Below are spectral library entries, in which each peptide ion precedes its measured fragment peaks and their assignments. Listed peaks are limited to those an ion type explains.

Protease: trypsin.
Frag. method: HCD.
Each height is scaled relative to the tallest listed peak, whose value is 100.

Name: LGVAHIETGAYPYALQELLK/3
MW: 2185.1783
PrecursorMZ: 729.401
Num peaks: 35
147.113 9 y1
215.139 5 IE-CO internal
233.128 47 YP-CO internal
242.150 6 LQ internal
243.134 4 IE internal
258.109 6 QE internal
260.197 10 y2
261.124 26 YP internal
332.160 23 AYP internal
371.192 15 LQE internal
373.280 10 y3
442.231 6 ALQE internal
445.243 7 PYAL internal
450.282 8 a5
478.277 24 b5
484.277 6 LQEL internal
502.322 11 y4
537.813 40 y9 2+
563.366 11 a6
591.364 25 b6
613.361 7 y5-NH3
630.381 16 y5
702.343 12 PYALQE internal
720.404 15 b7
743.466 26 y6
814.503 60 y7
821.452 6 b8
860.466 9 b9-H2O
878.473 24 b9
921.516 16 a10
949.509 100 b10
977.567 48 y8
1074.619 75 y9
1084.576 10 a11
1112.572 40 b11
P(correct): 0.99

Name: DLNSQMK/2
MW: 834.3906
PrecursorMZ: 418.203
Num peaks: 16
147.113 7 y1
201.123 100 a2
202.082 2 NS internal
216.097 5 SQ internal
229.118 7 b2
278.153 13 y2
312.130 5 NSQ-H2O internal
330.139 12 NSQ internal
388.204 4 y3-H2O
389.184 5 y3-NH3
406.212 2 y3
461.184 3 NSQM internal
493.243 14 y4
589.276 3 y5-H2O
590.261 15 y5-NH3
607.286 43 y5
P(correct): 0.99

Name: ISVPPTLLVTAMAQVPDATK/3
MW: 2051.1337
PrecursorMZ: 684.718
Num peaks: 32
147.113 11 y1
155.080 4 TA-H2O internal
169.097 6 SV-H2O internal
173.091 8 TA internal
173.129 6 a2
183.113 6 b2-H2O
185.165 5 LV-CO internal
187.108 4 SV internal
197.129 5 VP internal
200.103 7 AQ internal
201.123 22 b2
213.088 5 PD internal
213.160 8 LV internal
215.138 4 TL internal
248.159 4 y2
282.180 21 b3-H2O
284.123 6 PDA internal
319.197 10 y3
409.245 8 PPTL internal
440.216 6 QVPD internal
522.330 7 PPTLL internal
531.276 100 y5
621.397 23 PPTLLV internal
630.344 19 y6
690.417 10 b7-H2O
708.431 7 b7
741.375 11 y7-NH3
758.407 18 y7
829.445 30 y8
876.973 8 y17 2+
960.477 22 y9
1132.581 7 y11
P(correct): 0.99

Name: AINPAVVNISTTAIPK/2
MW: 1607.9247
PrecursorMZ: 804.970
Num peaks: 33
141.102 13 PA-CO internal
147.112 10 y1
157.133 59 a2
169.097 40 PA internal
185.129 52 b2
212.103 39 NP internal
214.118 25 VN internal
226.155 12 y2-H2O
228.134 13 IN internal
244.165 100 y2
268.165 43 PAV internal
283.140 34 NPA internal
299.172 29 b3
327.202 5 VNI internal
339.240 5 y3-H2O
357.250 12 y3
361.172 9 STTA internal
367.235 12 PAVV internal
382.209 29 NPAV internal
396.223 10 b4
467.260 14 b5
529.338 5 y5
549.305 10 b6-NH3
566.331 12 b6
594.364 13 PAVVNI internal
655.884 26 y13 2+
717.412 44 y7
830.500 19 y8
944.541 55 y9
1043.607 74 y10
1142.678 33 y11
1213.723 12 y12
1310.766 40 y13
P(correct): 0.99

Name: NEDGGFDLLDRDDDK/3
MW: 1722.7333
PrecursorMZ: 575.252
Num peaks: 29
147.113 54 y1
173.055 8 DG internal
216.097 68 a2
226.082 26 b2-H2O
227.066 19 b2-NH3
230.076 10 DGG internal
244.092 31 b2
262.139 100 y2
263.102 17 FD internal
320.125 10 GFD internal
495.253 36 y8 2+
502.189 10 DRDD internal
552.764 28 y9 2+
626.299 23 y10 2+
626.799 24 y10 2+ 13C
648.299 18 y5
654.809 21 y11 2+
655.309 21 y11 2+ 13C
683.317 48 y12 2+
683.823 49 y12 2+ 13C
740.833 35 y13 2+
741.334 49 y13 2+ 13C
763.323 42 y6
858.396 10 y7-H2O
876.407 53 y7
989.484 32 y8
1087.497 18 y9-NH3
1104.502 48 y9
1105.513 52 y9 13C
P(correct): 0.99

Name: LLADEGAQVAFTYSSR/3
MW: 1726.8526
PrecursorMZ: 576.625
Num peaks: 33
143.117 6 VA-CO internal
158.092 3 y1-NH3
171.113 3 VA internal
175.119 14 y1
187.071 6 AD internal
199.180 33 a2
200.103 7 AQ internal
227.175 19 b2
257.125 6 GAQ internal
258.108 3 EGA internal
262.150 5 y2
300.155 3 LAD internal
302.098 8 DEG internal
332.158 3 y3-NH3
349.184 18 y3
373.137 9 ADEG internal
413.240 6 b4
495.224 6 y4-NH3
512.247 45 y4
542.282 3 b5
596.272 5 y5-NH3
599.305 11 b6
613.293 67 y5
652.329 7 b7-H2O
670.339 15 b7
742.347 10 y6-H2O
743.336 5 y6-NH3
760.362 100 y6
798.399 29 b8
831.399 70 y7
897.471 6 b9
930.466 24 y8
1058.522 5 y9
P(correct): 0.99